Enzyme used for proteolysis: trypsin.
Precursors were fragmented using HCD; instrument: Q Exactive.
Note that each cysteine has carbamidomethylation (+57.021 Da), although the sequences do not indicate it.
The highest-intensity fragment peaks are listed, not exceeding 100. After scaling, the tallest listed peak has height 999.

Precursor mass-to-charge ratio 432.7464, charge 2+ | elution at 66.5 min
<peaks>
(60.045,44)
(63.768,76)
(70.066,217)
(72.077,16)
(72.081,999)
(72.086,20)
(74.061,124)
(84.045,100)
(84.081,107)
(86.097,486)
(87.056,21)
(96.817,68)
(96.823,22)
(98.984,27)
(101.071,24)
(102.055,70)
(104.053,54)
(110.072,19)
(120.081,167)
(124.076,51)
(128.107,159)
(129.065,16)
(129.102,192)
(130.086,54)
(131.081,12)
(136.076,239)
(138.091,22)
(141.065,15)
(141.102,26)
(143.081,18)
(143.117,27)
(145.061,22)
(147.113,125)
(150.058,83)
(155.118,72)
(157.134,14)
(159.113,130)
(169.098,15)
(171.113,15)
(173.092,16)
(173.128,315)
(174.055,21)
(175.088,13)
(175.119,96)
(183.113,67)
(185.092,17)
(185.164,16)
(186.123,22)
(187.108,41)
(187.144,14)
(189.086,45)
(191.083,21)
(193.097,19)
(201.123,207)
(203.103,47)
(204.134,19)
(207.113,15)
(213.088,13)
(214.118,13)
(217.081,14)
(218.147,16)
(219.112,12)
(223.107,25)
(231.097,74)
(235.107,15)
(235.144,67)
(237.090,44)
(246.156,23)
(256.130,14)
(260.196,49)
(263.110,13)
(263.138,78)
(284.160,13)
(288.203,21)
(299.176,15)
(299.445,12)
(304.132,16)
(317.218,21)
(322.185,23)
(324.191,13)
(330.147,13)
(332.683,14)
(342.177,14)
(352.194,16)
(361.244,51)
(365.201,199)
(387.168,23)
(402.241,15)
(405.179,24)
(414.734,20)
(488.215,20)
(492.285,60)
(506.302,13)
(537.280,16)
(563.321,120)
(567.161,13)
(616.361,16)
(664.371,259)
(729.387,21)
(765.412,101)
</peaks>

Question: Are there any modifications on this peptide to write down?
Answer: No, there is none to report.

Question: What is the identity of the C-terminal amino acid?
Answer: Lysine (K)

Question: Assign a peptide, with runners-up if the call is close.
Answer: VTTAMTLK (confidence 0.99)

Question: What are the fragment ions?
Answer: [(72.081, "immonium V"), (74.061, "immonium T"), (84.081, "immonium K-NH3"), (86.097, "immonium L/I"), (104.053, "immonium M"), (129.102, "y1-H2O"), (130.086, "y1-NH3"), (147.113, "y1"), (173.092, "int(TA)"), (173.128, "a2"), (183.113, "b2-H2O"), (185.092, "int(TT-H2O)"), (201.123, "b2"), (203.103, "int(TT)"), (260.196, "y2"), (284.160, "b3-H2O"), (304.132, "int(TAM)"), (332.683, "y6²⁺"), (361.244, "y3"), (405.179, "int(TTAM)"), (492.285, "y4"), (563.321, "y5"), (664.371, "y6"), (765.412, "y7")]

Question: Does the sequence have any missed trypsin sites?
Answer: There are none.

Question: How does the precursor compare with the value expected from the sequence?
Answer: From the calculated m/z, 432.7466, an error of -0.5 ppm follows.

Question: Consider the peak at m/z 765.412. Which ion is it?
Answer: That's y7 at m/z 765.412, in other words the last 7 residues (TTAMTLK), charge 1+.